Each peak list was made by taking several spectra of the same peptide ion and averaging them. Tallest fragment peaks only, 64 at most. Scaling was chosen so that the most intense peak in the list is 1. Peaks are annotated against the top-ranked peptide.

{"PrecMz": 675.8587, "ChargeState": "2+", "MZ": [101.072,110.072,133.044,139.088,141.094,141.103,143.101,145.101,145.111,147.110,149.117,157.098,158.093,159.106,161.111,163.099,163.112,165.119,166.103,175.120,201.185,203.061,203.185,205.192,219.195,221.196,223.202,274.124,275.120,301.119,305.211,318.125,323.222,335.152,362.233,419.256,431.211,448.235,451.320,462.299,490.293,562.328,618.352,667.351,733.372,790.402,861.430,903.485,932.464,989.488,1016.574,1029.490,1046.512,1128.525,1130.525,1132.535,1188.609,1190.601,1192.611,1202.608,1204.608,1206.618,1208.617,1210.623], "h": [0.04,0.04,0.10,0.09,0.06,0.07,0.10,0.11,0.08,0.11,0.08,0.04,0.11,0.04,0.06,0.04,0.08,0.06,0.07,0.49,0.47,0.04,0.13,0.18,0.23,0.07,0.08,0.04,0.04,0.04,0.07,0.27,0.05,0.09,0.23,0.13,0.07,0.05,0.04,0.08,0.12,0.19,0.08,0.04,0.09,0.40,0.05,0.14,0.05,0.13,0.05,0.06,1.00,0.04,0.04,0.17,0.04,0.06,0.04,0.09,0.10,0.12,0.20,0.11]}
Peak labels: y1 (175.120) | y2 (335.152) | y3 (448.235) | y6 (733.372) | y7 (861.430) | y7++ (431.211) | y8 (932.464) | y9 (989.488) | b1 (362.233) | b2 (419.256) | b3 (490.293) | b4 (618.352) | b6 (790.402) | b7 (903.485) | b8 (1016.574) | y1-NH3 (158.093) | y2-NH3 (318.125) | a3 (462.299) | parent-NH3++ (667.351) | internal-QGD (301.119) | Q immonium (101.072) | C(cam) immonium (133.044) | cleaved tag (305.211)
Assignment: [iTRAQ8plex]-GGAQGDLLC[Carbamidomethyl]R, 0.99
Modified residues: an iTRAQ 8-plex tag on the N-terminus and carbamidomethylation on C9
Formula: C48[13C]7H95N18[15N]O18S
Theoretical neutral mass: 1349.7028 Da
Matched intensity: 38%
Cleavages seen: 8 of 9
From protein: Chaperone protein DnaJ (dnaJ, P08622)
Location: 315-324
Species: Escherichia coli
Order not shown by the fragments: G5-D6

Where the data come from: The sample material stems from Escherichia coli. The data were collected using HCD fragmentation.